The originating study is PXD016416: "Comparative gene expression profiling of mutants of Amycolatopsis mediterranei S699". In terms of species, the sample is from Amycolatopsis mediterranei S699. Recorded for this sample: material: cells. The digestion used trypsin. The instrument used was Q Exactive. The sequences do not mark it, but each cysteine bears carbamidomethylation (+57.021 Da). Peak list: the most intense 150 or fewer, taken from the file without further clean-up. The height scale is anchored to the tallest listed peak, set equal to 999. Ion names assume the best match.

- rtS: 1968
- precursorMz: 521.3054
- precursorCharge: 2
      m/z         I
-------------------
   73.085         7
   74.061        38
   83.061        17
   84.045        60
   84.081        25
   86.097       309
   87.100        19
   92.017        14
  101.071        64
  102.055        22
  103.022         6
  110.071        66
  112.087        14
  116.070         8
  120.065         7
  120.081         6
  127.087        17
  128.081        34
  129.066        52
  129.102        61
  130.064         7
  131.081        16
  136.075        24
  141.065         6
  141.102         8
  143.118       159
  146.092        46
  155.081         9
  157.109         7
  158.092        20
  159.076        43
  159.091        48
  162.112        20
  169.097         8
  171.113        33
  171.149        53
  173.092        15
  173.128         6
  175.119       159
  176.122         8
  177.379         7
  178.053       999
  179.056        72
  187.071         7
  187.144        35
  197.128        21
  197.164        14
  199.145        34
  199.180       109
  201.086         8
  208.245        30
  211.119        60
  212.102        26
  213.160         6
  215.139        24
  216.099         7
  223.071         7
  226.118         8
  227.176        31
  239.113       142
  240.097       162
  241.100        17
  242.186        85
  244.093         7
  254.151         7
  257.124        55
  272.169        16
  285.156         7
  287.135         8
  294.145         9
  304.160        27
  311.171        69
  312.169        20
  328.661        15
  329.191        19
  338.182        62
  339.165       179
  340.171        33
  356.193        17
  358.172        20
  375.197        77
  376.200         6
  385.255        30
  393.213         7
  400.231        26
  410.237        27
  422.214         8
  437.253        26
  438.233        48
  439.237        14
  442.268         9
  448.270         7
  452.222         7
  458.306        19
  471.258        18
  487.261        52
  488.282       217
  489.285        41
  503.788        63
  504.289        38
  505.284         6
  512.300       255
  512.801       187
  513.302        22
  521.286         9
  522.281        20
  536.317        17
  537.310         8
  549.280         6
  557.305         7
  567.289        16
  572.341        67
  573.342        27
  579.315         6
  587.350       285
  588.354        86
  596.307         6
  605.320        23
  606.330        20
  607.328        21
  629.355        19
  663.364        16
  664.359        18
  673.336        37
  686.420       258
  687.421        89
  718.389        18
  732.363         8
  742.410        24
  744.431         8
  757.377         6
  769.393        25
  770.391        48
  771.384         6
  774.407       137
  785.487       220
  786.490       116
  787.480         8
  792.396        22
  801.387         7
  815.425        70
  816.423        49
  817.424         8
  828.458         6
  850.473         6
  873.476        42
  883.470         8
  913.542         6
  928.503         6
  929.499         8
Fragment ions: y1 at 175.119 | y2 at 304.160 | y3 at 375.197 | y4 at 488.282 | y5 at 587.350 | y6 at 686.420 | y7 at 785.487 | y8 at 913.542 | b2 at 257.124 | b3 at 356.193 | y1-H2O at 157.109 | y1-NH3 at 158.092 | y2-NH3 at 287.135 | y3-NH3 at 358.172 | y4-NH3 at 471.258 | y8-H2O++ at 448.270 | b2-H2O at 239.113 | b2-NH3 at 240.097 | b3-H2O at 338.182 | b3-NH3 at 339.165 | b4-H2O at 437.253 | b4-NH3 at 438.233 | b5-H2O at 536.317 | b8-NH3 at 850.473 | a1 at 101.071 | precursor-H2O++ at 512.300 | int VV-CO at 171.149 | int AE-CO at 173.092 | int VV at 199.145 | int AE at 201.086 | int VL at 213.160 | imm(E-H2O) at 84.045 | imm(L/I) at 86.097 | imm(E) at 102.055 | imm(R-NH3) at 112.087 | imm(L/I) M+1 at 87.100 | y1 M+1 at 176.122 | b2-NH3 M+1 at 241.100 | b3-NH3 M+1 at 340.171 | y3 M+1 at 376.200 | b4-NH3 M+1 at 439.237 | y4 M+1 at 489.285 | precursor-H2O++ M+1 at 512.801 | precursor-H2O++ M+2 at 513.302 | y5 M+1 at 588.354 | y6 M+1 at 687.421 | y7 M+1 at 786.490
Peptide matches:
  QQVVVLAER, probability 99%
Elemental formula: C45H80N14O14 | Error: -1.5 ppm | From protein: DUF3090 domain-containing protein (RAM_23740, A0A9R0UA11) | Position in protein: 45-53 | Residues whose order the peaks leave open: none
Looks chimeric with: TVHGTAPAGVWSAPGR/3 at m/z 521.94, with y3 at 329.191 | y4 at 400.231 | y5 at 487.261 | b6 at 567.289 | y6 at 673.336 | b9 at 792.396